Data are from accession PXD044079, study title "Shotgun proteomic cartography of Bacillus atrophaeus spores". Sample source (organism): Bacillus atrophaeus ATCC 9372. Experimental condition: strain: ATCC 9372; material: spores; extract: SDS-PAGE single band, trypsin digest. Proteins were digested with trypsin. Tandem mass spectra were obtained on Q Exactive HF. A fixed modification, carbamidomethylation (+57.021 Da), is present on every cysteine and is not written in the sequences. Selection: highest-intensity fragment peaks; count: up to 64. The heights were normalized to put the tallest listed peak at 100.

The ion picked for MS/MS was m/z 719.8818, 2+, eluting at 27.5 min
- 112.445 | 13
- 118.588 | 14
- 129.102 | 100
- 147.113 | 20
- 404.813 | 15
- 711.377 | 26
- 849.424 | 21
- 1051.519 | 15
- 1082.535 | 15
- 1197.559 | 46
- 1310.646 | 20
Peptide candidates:
  KIDESYLSNNKK (high, 90%)
Formula: C62H103N17O22 | Theoretical neutral mass: 1437.7464 Da | Explained intensity: 73% | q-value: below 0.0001 | Precursor neutral mass: 1437.749 Da
Fragment matches: 129.10 is y(1)-H2O+; 147.11 is y(1)+; 849.42 is b(7)+; 1082.54 is y(9)+; 1197.56 is y(10)+; 1310.65 is y(11)+